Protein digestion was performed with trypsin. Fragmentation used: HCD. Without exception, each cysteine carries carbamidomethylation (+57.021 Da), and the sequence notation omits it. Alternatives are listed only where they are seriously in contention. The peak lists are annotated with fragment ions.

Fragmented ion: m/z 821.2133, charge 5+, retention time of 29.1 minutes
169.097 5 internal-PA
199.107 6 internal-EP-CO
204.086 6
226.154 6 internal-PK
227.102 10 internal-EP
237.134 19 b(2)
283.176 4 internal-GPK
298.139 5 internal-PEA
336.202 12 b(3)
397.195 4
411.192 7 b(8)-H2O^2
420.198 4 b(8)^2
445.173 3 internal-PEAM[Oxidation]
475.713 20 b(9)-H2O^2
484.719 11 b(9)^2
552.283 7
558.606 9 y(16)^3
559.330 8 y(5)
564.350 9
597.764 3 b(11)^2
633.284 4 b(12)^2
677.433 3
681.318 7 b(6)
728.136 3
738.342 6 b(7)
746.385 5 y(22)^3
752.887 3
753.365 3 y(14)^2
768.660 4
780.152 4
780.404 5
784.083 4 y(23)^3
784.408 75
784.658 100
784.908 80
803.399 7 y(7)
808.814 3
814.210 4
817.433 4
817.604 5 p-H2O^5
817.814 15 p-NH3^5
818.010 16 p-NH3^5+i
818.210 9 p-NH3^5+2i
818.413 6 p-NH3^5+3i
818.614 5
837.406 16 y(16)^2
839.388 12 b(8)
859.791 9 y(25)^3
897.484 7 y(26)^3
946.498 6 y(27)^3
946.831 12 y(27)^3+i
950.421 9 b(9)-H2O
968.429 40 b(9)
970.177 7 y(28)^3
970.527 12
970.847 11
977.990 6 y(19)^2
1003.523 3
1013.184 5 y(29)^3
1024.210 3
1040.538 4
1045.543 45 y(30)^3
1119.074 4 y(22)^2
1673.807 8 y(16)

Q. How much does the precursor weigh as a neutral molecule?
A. Result 4101.030 Da; calc: (m/z − 1.00728) × 5.

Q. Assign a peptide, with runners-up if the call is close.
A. VHVSEEGTEPEAM[Oxidation]LQVLGPKPALPAGTEDTAKEDAANRK [0.99]

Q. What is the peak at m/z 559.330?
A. m/z 559.330 is identified as y(5), representing the last 5 residues (AANRK), charge 1+.

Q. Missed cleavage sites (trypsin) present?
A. 2 left uncut: after K32 and R38.

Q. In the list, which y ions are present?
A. y5, y7, y14, y16, y19, y22, y23, y25, y26, y27, y28, y29 and y30.